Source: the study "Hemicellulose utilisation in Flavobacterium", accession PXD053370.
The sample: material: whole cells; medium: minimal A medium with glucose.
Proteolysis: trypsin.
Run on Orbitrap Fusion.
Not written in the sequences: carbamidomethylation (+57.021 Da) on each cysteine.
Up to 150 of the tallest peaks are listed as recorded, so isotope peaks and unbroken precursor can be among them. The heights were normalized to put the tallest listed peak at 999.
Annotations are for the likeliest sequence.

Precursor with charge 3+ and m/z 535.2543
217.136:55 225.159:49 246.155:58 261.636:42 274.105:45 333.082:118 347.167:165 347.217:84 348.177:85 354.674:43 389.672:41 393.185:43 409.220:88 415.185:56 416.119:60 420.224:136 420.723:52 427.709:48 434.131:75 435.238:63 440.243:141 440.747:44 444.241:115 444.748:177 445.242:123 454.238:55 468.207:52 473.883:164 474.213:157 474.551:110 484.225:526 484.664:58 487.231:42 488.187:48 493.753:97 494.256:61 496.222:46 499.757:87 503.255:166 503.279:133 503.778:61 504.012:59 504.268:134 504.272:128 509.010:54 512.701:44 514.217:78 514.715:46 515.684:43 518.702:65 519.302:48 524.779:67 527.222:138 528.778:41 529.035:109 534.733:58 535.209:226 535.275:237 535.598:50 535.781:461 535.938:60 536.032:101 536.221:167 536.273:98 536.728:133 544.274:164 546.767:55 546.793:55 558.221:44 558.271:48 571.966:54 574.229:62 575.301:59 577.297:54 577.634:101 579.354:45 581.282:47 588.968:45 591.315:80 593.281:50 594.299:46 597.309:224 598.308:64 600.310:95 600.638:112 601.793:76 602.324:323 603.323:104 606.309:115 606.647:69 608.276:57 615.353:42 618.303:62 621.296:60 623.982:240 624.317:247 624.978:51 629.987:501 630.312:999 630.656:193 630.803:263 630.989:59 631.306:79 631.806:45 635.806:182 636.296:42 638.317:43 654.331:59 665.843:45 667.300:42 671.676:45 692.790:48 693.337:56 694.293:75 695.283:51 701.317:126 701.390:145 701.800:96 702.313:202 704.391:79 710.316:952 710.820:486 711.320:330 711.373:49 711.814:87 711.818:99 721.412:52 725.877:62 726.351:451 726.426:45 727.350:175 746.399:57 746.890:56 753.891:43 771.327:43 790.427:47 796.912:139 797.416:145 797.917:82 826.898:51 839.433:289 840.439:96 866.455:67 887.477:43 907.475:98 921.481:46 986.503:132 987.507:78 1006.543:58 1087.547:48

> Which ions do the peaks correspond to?
347.167 (y3), 484.225 (y4), 597.309 (y5), 726.351 (y6), 839.433 (y7), 420.224 (y7++), 986.503 (y8), 493.753 (y8++), 1087.547 (y9), 544.274 (y9++), 601.793 (y10++), 630.312 (y11++), 710.316 (y12++), 473.883 (y12+++), 354.674 (y6-H2O++), 593.281 (y10-NH3++), 621.296 (y11-H2O++), 701.317 (y12-H2O++), 701.800 (y12-NH3++), 274.105 (int(GDT)), 434.131 (int(CGDT)), 420.723 (y7++ isotope), 474.213 (y12+++ isotope), 474.551 (y12+++ 2nd isotope), 494.256 (y8++ isotope), 598.308 (y5 isotope), 710.820 (y12++ isotope), 711.320 (y12++ 2nd isotope), 711.818 (y12++ 3rd isotope), 727.350 (y6 isotope), 840.439 (y7 isotope), 987.507 (y8 isotope)

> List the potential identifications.
#1 AICGDTFLELHGDR (prob. 99%)